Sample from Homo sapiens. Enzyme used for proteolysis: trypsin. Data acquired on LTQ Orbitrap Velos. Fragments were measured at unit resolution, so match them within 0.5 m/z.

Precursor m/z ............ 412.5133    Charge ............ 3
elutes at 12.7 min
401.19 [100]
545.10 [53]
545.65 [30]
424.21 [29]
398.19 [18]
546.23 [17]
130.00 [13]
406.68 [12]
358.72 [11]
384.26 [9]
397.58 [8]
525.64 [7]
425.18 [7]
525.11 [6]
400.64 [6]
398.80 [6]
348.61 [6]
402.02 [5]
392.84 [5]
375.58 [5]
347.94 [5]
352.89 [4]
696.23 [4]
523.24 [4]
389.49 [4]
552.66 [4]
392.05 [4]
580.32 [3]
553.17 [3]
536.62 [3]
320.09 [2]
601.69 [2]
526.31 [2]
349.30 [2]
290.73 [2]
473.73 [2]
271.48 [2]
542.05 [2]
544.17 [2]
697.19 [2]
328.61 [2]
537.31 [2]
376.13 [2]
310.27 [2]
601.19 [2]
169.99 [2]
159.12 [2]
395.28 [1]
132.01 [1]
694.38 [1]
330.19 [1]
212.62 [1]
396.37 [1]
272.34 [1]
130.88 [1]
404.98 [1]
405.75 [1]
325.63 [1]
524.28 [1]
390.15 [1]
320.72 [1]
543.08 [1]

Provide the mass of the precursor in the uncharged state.
The calculation (m/z − 1.00728) × 3 returns 1234.518 Da.

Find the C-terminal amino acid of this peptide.
Lysine [K].

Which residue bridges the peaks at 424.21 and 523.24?
The gap equals 99.03 and corresponds to valine (V), which has a residue mass of 99.07.

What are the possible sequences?
WCHDNGVNYK
Assignment confidence: very high
Other contenders: n/a

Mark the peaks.
545.10 is b9^2 | 424.21 is y3 | 130.00 is y1-NH3 | 397.58 is b7-H2O^2 | 425.18 is y3 isotope | 523.24 is y4 | 580.32 is y5 | 290.73 is y5^2 | 473.73 is y8^2 | 542.05 is b4 | 524.28 is y4 isotope | 543.08 is b4 isotope

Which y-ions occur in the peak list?
y3, y4, y5 and y8.

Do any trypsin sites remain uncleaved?
Count: 0.

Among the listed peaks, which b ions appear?
b4 and b9.

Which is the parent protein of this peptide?
Fibronectin (FN1, P02751), residues 2341 to 2350.